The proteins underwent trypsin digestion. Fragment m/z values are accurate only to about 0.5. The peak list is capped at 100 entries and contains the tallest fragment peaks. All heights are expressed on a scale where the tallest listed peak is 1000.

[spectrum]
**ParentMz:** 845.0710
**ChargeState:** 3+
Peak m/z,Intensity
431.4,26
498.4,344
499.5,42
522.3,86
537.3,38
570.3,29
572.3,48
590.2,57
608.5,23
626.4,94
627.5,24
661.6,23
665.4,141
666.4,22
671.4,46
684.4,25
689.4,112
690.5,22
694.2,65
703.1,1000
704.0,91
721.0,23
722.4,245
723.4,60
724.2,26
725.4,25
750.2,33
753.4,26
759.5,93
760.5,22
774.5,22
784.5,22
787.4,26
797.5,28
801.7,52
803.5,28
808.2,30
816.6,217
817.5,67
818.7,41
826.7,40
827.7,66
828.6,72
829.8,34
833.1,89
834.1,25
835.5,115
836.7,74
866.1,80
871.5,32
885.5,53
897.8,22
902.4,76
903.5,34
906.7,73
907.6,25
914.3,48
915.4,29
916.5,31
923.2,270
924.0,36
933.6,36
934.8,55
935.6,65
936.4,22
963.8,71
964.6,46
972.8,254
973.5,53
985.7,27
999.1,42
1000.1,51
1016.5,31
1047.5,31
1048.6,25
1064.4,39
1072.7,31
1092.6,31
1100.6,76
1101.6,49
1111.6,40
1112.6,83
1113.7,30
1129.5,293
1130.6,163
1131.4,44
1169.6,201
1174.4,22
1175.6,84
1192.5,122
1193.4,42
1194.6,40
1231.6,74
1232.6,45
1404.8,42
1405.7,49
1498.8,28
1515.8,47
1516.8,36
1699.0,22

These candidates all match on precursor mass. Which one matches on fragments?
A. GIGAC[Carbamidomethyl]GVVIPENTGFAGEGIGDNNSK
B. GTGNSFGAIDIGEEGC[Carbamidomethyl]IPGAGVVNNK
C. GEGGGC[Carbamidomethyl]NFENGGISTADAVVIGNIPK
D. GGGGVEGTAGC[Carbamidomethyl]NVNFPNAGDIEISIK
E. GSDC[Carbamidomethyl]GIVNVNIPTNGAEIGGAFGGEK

E. The b and y ions that match come to 2 for A, 3 for B, 1 for C, 4 for D and 23 for E.

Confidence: secure, 99%
Fragment ions:
537.3	y(5)
590.2	b(6)
608.5	y(6)
665.4	y(7)
666.4	y(7) 13C
671.4	b(7)-H2O
689.4	b(7)
690.5	b(7) 13C
703.1	y(15)++
722.4	y(8)
723.4	y(8) 13C
759.5	y(16)++
803.5	b(8)
816.6	y(17)++
835.5	y(9)
836.7	y(9) 13C
866.1	y(18)++
902.4	b(9)
903.5	b(9) 13C
923.2	y(19)++
972.8	y(20)++
1016.5	b(10)
1092.6	y(12)
1111.6	b(11)-H2O
1112.6	b(11)-NH3
1113.7	b(11)-NH3 13C
1129.5	b(11) or b(24)++
1404.8	y(15)
1498.8	b(15)
1699.0	b(17)